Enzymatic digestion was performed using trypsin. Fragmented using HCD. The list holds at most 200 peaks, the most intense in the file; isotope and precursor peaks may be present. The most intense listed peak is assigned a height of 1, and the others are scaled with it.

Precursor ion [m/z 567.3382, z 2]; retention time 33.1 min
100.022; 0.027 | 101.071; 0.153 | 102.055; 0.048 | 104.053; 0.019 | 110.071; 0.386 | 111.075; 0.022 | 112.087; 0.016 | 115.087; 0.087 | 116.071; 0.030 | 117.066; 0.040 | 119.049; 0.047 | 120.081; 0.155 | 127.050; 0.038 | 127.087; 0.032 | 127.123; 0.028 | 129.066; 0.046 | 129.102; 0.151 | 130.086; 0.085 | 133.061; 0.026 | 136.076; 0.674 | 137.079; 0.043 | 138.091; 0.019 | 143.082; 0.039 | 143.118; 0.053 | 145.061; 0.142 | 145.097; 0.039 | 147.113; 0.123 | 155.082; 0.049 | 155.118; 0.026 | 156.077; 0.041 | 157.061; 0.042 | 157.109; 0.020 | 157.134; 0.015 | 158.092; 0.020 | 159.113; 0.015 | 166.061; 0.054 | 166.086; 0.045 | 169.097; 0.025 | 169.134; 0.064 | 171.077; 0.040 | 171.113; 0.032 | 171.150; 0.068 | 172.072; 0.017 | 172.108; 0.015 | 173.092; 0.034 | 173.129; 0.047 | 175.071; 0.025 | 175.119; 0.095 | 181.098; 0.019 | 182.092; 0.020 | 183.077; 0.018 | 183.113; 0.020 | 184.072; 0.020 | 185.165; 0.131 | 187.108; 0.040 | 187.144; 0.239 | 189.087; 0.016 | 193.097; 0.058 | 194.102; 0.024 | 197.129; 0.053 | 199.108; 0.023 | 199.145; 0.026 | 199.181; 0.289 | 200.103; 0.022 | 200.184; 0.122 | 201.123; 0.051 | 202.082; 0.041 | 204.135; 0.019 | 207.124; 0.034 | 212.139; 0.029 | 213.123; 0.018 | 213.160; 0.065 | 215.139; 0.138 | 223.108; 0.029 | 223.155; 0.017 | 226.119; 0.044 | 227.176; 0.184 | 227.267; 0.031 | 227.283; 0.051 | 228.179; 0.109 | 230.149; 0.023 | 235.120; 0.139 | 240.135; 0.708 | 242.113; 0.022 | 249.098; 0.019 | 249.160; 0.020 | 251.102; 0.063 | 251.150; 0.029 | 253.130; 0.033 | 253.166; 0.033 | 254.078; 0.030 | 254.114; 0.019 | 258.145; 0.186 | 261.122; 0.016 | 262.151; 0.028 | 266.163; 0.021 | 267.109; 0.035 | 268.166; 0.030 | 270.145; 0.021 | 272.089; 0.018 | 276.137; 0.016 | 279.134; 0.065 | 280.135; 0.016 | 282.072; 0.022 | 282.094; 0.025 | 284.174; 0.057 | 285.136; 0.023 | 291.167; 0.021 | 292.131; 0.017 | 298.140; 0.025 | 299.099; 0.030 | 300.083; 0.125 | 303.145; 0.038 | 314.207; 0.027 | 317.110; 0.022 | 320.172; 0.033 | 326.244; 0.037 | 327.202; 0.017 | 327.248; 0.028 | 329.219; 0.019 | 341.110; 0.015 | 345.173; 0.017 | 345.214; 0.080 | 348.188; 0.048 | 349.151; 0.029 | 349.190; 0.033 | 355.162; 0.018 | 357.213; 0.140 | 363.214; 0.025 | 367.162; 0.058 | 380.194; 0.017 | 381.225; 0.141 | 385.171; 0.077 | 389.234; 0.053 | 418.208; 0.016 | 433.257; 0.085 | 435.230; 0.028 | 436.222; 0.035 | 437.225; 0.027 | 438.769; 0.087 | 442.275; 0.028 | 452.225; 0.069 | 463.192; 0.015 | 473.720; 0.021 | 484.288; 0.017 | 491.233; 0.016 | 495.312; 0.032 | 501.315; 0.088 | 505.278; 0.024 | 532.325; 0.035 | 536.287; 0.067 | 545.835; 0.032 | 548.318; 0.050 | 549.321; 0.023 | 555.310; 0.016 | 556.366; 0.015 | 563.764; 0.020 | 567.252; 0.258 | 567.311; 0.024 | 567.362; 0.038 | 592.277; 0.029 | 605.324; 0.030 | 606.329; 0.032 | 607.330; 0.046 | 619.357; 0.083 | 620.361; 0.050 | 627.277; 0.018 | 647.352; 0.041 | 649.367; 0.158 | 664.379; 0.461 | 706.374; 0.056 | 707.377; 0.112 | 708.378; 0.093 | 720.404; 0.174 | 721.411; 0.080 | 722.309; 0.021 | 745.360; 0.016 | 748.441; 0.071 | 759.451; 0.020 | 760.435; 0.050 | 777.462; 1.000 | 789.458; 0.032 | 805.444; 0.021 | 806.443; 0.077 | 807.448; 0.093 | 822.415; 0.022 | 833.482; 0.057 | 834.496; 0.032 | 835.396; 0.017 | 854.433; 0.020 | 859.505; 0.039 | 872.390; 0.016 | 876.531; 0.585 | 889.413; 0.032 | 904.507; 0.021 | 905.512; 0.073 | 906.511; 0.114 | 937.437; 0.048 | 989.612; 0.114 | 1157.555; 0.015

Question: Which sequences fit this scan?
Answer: (carb)-TLVLYRPTK
Match confidence: 0.85
Also possible: other (confidence 0.15)

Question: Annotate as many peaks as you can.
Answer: 112.09 imm. R-NH3; 117.07 a1; 129.10 y1-H2O; 130.09 y1-NH3; 136.08 imm. Y; 137.08 imm. Y isotope; 145.06 b1; 147.11 y1; 171.11 internal PT-CO; 181.10 internal PT-H2O; 185.17 internal LV-CO; 199.11 internal PT; 213.16 internal LV; 230.15 a2; 240.14 b2-H2O; 258.15 b2; 320.17 internal YR; 326.24 internal LVL; 327.20 y3-H2O; 329.22 a3; 345.21 y3; 357.21 b3; 389.23 y6 2+; 433.26 internal LYR; 438.77 y7 2+; 484.29 y4-NH3; 495.31 y8 2+; 501.32 y4; 532.33 internal VLYR; 647.35 y5-NH3; 664.38 y5; 759.45 y6-H2O; 760.44 y6-NH3; 777.46 y6; 789.46 b6; 859.51 y7-NH3; 876.53 y7; 989.61 y8

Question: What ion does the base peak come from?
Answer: Peak m/z 777.462 -> y6: the last 6 residues (LYRPTK), charge 1+.

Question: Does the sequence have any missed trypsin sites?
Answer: Zero.